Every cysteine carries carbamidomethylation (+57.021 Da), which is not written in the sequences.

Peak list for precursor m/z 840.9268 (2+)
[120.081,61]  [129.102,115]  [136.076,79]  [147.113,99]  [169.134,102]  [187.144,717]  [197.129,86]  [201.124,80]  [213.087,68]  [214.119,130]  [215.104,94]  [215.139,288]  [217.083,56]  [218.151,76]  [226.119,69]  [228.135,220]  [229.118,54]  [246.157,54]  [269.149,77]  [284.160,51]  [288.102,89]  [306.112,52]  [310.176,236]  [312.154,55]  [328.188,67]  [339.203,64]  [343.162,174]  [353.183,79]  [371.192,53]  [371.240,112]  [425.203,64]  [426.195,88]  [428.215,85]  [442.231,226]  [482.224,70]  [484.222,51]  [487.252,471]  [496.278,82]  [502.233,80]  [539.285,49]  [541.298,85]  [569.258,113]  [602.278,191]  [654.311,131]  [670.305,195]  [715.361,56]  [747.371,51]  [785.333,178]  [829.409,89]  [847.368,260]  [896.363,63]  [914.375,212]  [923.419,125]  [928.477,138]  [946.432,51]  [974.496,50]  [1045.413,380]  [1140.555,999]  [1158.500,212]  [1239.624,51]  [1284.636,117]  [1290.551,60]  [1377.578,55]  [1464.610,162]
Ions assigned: {"y11": 1140.555, "y5": 487.252, "b3-18": 310.176, "b4": 442.231, "y6": 602.278, "int DIN": 343.162, "y9": 928.477, "int PDVNID": 654.311, "y1-18": 129.102, "y1": 147.113, "b2": 215.104, "y8": 829.409, "b5": 541.298, "y2-17": 201.124, "y2": 218.151, "b3": 328.188, "b4-17": 425.203, "y7": 715.361, "int VPD": 312.154, "y12": 1239.624, "int PDVNI": 539.285}
Match: VDINVPDVNIDGPDAK, probability 99%
PTMs: none; Formula: C72H117N19O27; Intensity explained: 40%; Cleavages seen: 11 of 15; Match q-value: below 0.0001; Neutral mass: 1679.839 Da
Further peaks fit a co-eluting peptide: TLSSMIMEDTSGDYK/2 at m/z 839.37, with b2 215.139, y4 482.224, y5 569.258, y6 670.305, y7 785.333, y8 914.375, y9 1045.413, y10 1158.500

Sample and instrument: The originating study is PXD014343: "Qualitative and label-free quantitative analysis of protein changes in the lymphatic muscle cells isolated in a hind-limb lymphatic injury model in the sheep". Derived from Ovis aries. The sample: material: primary lymphatic muscle cells (cultured); medium: DMEM high glucose with 10% fetal bovine serum; pooling: cells pooled from three sheep by leg of origin. Proteolysis was carried out with trypsin. Spectrometer: Q Exactive.